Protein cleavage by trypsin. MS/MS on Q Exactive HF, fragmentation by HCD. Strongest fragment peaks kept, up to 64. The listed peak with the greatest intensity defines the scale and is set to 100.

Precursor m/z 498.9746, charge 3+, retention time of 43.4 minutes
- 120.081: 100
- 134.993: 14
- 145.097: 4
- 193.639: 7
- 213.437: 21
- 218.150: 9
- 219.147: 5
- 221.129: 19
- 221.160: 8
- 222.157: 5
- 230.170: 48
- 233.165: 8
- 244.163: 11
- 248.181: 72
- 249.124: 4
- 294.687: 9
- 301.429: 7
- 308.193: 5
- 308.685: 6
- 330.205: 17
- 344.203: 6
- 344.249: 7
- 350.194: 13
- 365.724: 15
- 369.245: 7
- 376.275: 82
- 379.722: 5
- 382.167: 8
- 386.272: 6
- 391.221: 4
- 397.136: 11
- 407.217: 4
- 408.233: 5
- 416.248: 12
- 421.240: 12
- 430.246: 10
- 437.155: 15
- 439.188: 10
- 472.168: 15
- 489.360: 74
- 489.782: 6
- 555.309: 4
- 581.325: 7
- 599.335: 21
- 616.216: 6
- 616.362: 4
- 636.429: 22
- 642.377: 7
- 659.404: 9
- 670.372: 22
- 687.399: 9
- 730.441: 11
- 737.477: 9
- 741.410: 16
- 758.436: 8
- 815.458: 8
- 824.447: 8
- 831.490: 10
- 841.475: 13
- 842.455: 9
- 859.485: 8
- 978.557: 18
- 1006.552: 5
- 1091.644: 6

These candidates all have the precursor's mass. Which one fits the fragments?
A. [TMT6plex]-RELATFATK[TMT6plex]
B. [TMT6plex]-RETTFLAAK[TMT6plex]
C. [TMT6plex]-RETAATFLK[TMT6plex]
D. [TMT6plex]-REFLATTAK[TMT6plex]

C, which is [TMT6plex]-RETAATFLK[TMT6plex]. The matched b and y ions number 3 for A, 5 for B, 16 for C and 3 for D.

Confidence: near certain
Interpreted peaks: imm F 120.081; b1++ 193.639; internal-TF-CO 221.129; tag ion 230.170; internal-TF 249.124; b3++ 308.685; b4++ 344.203; y4++ 369.245; y1 376.275; b5++ 379.722; b1 386.272; b6-H2O++ 421.240; b6++ 430.246; y2 489.360; b3-NH3 599.335; b3 616.362; y3 636.429; a4 659.404; b4-NH3 670.372; b4 687.399; a5 730.441; y4 737.477; b5-NH3 741.410; b5 758.436; a6 831.490; b6-H2O 841.475; b6-NH3 842.455; b6 859.485; a7 978.557; b7 1006.552